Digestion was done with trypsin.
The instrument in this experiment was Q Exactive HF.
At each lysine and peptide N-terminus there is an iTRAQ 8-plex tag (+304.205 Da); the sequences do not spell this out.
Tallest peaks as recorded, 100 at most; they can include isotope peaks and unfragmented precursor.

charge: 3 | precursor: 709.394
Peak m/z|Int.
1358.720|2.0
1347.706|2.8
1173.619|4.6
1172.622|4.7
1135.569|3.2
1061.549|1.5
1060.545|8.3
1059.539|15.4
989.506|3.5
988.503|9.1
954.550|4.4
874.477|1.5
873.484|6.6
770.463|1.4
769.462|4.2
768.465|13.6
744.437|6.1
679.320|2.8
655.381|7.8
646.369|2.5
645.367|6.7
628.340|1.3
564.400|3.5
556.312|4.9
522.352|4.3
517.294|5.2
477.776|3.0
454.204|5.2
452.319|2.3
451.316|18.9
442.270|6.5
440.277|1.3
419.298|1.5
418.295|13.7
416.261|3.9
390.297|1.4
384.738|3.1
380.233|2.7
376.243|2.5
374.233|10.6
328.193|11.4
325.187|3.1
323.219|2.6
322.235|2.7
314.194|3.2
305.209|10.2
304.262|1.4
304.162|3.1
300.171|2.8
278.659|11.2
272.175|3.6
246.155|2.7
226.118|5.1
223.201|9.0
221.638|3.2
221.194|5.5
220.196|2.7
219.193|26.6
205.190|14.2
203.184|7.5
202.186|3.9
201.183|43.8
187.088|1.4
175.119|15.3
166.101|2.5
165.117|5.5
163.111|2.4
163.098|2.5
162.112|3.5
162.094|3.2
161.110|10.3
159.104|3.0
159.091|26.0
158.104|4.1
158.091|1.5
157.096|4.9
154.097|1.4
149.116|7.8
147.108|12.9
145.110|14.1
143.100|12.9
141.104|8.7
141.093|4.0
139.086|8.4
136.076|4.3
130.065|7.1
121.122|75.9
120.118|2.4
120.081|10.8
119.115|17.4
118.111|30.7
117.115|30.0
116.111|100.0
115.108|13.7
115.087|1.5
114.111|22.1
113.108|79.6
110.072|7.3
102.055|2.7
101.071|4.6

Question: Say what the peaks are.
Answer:
175.12	y1 +R
246.16	y2 +A
416.26	y4 +GL
645.37	y6 +QT
744.44	y7 +V
873.48	y8 +E
988.50	y9 +D
1059.54	y10 +A
1172.62	y11 +I
442.27	b1 +H
221.64	b1++
556.31	b2 +N
278.66	b2++
655.38	b3 +V
328.19	b3++
768.47	b4 +L
384.74	b4++
954.55	b5 +W
477.78	b5++
158.09	y1-NH3
628.34	y6-NH3
101.07	imm. Q
102.06	imm. E
110.07	imm. H
159.09	imm. W
113.11	tag reporter
114.11	tag reporter
115.11	tag reporter
116.11	tag reporter
117.12	tag reporter
118.11	tag reporter
119.12	tag reporter
120.12	tag reporter
121.12	tag reporter
646.37	y6 isotope
769.46	b4 isotope
770.46	b4 2nd isotope
989.51	y9 isotope
1060.55	y10 isotope
1061.55	y10 2nd isotope
1173.62	y11 isotope

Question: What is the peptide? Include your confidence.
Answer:
1) HNVLWIADEVQTGLAR 99%

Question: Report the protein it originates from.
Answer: Ornithine aminotransferase (A0A3Q1GDS3), residues 261 to 276.